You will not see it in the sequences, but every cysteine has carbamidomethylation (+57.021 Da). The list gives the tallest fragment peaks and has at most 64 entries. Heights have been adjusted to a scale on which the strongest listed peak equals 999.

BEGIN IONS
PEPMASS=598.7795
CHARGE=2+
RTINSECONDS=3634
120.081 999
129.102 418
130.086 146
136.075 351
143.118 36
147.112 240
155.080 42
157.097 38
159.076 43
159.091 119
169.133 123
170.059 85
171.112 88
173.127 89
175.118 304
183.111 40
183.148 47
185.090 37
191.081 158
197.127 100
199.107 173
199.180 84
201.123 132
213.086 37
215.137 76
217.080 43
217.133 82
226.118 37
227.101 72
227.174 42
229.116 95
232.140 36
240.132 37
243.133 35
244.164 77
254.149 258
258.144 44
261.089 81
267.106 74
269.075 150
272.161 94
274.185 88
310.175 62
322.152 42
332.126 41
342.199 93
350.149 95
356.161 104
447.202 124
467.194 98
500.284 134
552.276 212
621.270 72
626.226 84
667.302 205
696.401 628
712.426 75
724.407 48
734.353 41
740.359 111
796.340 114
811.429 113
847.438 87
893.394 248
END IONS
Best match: GVFPEN[Deamidated]FTER, near certain
Theoretical neutral mass: 1195.5510 Da
Mass error: -5.4 ppm
Backbone bonds with an ion: 7 of 9
Source protein: Myc box-dependent-interacting protein 1 (Bin1, O08539)
Protein positions: 577-586
Taxon: Mus musculus
Identified fragments: 120.081: imm. F; 129.102: a_2; 157.097: b_2; 175.118: y_1; 447.202: y_7++; 552.276: y_4; 667.302: y_5; 796.340: y_6; 893.394: b_8

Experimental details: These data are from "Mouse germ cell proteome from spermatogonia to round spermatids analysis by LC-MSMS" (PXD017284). Sample: Mus musculus. Sample conditions: material: male germ cells; fraction: fraction 1. Cleavage enzyme: trypsin. Peptides were fragmented with HCD and the spectra were recorded on Q Exactive HF.